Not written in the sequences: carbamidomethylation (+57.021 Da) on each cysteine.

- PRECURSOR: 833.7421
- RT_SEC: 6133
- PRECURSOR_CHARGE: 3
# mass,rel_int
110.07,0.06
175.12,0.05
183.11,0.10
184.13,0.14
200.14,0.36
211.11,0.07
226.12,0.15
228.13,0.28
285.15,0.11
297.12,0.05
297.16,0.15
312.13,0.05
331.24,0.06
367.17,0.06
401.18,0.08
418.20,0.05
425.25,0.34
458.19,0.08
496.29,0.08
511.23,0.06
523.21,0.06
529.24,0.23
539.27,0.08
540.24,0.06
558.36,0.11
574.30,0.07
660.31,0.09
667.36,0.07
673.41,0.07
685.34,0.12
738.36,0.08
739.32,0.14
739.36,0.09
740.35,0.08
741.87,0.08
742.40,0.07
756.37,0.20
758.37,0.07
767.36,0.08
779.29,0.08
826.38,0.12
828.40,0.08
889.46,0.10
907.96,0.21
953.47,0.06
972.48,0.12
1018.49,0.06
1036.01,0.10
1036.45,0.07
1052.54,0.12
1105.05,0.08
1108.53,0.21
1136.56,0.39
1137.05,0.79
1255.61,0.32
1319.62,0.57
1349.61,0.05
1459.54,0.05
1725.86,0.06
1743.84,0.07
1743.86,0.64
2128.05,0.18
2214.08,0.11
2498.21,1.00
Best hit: NLGSGQQAPQAKPDAM[Oxidation]TDDQVALK
Estimated confidence: 90%
Also possible: n/a
Elemental formula: C103H171N31O39S
Calculated monoisotopic mass: 2498.2071 Da
Error: -1.1 ppm
Backbone bonds with an ion: 10 of 23
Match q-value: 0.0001
Measured neutral mass: 2498.204 Da
Stretches of unproven order: N1-L2, P9-K12, P13-M16, T17-D19, Q20-V21, A22-K24
Fragment matches: 331.24 [y3], 558.36 [y5], 889.46 [y8], 1319.62 [y12], 660.31 [y12^2], 1743.86 [y16], 907.96 [y17^2], 1036.01 [y19^2], 2128.05 [y20], 1136.56 [y22^2], 228.13 [b2], 285.15 [b3], 685.34 [b7], 756.37 [b8], 1018.49 [y9-H2O], 1255.61 [y12-CH4SO], 1725.86 [y16-H2O], 211.11 [b2-NH3], 539.27 [b6-H2O], 540.24 [b6-NH3], 738.36 [b8-H2O], 200.14 [a2], 297.16 [int(QAP)], 401.18 [int(SGQQ)], 425.25 [int(PQAK)], 458.19 [int(DDQV)]

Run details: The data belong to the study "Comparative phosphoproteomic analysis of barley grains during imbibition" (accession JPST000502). Cleavage enzyme: trypsin. Instrument used: TripleTOF 5600.